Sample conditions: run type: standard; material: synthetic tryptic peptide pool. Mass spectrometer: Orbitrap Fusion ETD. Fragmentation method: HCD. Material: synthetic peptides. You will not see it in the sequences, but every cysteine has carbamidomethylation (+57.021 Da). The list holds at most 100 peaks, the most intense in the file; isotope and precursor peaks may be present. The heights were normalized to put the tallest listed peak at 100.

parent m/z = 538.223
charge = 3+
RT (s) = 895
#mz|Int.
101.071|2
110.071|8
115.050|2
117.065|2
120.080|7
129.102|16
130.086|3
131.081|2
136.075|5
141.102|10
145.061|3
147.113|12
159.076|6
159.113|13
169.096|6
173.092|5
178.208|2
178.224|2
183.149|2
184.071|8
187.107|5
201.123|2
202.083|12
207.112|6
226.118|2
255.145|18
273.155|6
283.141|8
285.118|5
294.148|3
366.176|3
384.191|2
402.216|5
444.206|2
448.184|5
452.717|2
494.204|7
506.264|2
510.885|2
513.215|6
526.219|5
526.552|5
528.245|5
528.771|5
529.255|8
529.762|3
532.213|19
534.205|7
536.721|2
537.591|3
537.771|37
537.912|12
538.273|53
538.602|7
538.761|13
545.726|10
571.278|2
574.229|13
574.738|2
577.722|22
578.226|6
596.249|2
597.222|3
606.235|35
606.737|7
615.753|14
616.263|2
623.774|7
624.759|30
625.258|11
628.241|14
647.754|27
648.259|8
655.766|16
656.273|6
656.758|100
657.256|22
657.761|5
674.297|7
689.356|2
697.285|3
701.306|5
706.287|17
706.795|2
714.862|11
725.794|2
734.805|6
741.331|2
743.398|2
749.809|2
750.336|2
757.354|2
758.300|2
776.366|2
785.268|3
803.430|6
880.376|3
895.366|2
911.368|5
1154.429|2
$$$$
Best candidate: SNVGTSGDHDDSFM[Oxidation]K
Match probability: 0.99
Calculated mass: 1611.6471 Da | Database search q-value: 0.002 | Measured neutral mass: 1611.647 Da | Residues the ladder does not order: S1-N2, G7-D8, S12-F13
Fragment annotation:
m/z 110.071: immonium H
m/z 117.065: internal SG-CO
m/z 120.080: immonium F
m/z 129.102: y1-H2O
m/z 130.086: y1-NH3
m/z 131.081: internal GT-CO
m/z 145.061: internal SG
m/z 147.113: y1
m/z 159.076: internal GT
m/z 184.071: b2-H2O
m/z 202.083: b2
m/z 273.155: a3
m/z 283.141: b3-H2O
m/z 294.148: y2
m/z 448.184: y7++
m/z 528.245: y4
m/z 532.213: p-H2O+++
m/z 534.205: y9++
m/z 545.726: y10-CH4SO++
m/z 577.722: y10++
m/z 578.226: y10++ isotope
m/z 596.249: y11-CH4SO++
m/z 624.759: y12-CH4SO++
m/z 625.258: y12-CH4SO++ isotope
m/z 628.241: y11++
m/z 647.754: y12-H2O++
m/z 648.259: y12-H2O++ isotope
m/z 656.758: y12++
m/z 657.256: y12++ isotope
m/z 657.761: y12++ 2nd isotope
m/z 674.297: y13-CH4SO++
m/z 697.285: y13-H2O++
m/z 706.287: y13++
m/z 706.795: y13++ isotope
m/z 758.300: y6
m/z 895.366: y7
m/z 1154.429: y10